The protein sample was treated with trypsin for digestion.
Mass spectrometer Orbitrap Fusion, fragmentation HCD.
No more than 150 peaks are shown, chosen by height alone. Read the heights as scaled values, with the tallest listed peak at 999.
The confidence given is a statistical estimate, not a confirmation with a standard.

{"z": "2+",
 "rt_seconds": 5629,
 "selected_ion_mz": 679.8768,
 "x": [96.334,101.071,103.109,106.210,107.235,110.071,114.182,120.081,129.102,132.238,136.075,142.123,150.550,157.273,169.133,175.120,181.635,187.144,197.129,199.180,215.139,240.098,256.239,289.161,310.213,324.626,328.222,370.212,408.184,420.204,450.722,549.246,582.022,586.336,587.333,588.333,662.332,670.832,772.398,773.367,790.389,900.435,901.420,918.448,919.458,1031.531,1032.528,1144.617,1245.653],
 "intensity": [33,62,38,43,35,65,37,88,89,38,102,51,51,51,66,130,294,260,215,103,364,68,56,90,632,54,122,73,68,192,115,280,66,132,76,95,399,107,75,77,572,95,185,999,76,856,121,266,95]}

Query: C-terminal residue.
Arginine, written R.

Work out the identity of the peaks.
175.12 [y1] | 289.16 [y2] | 420.20 [y3] | 549.25 [y4] | 662.33 [y5] | 790.39 [y6] | 918.45 [y7] | 1031.53 [y8] | 1144.62 [y9] | 1245.65 [y10] | 215.14 [b2] | 328.22 [b3] | 773.37 [y6-NH3] | 900.44 [y7-H2O] | 901.42 [y7-NH3] | 450.72 [y7-H2O++] | 197.13 [b2-H2O] | 310.21 [b3-H2O] | 187.14 [a2] | 370.21 [internal-LQQ] | 101.07 [imm Q] | 919.46 [y7 iso1] | 1032.53 [y8 iso1]

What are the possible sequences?
LTILQQLEMNR, very high, 99%

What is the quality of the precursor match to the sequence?
That is an error of +0.2 ppm, since the calculated m/z is 679.8767.

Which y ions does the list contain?
y1, y2, y3, y4, y5, y6, y7, y8, y9 and y10.

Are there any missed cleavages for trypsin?
Missed sites: 0.

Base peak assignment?
The ion y7 gives the peak at m/z 918.448; it corresponds to the last 7 residues (QQLEMNR), charge 1+.